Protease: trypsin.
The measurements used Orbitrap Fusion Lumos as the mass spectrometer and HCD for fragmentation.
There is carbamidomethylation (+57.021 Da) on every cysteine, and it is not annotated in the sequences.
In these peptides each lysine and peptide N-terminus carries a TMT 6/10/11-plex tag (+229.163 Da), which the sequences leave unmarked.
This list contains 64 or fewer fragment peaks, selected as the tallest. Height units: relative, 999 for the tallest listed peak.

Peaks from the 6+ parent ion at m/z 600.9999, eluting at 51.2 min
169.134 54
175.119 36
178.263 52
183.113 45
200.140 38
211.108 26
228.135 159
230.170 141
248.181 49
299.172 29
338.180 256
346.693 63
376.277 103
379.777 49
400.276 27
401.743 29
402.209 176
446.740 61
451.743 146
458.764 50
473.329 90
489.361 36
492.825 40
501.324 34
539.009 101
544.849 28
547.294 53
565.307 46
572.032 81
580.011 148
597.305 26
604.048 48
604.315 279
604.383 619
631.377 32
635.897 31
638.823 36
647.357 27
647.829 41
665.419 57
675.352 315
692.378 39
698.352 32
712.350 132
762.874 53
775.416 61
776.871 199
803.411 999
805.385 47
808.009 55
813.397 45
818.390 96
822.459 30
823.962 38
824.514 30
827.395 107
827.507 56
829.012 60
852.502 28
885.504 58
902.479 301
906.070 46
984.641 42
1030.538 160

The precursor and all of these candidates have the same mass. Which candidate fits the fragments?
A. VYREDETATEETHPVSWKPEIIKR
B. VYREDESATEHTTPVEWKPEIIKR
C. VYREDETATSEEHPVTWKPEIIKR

A

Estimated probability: 0.99
Annotation: 175.12 y1, 230.17 whole tag, 379.78 y4 2+, 446.74 b5 2+, 492.83 y6 2+, 539.01 y9 3+, 572.03 y10 3+, 597.31 b8 2+, 604.38 y11 3+, 631.38 b3-NH3, 638.82 b9-H2O 2+, 647.83 b9 2+, 712.35 b10 2+, 776.87 b11 2+, 808.01 y9 2+, 818.39 b12-H2O 2+, 827.40 b12 2+, 906.07 y11 2+, 984.64 y6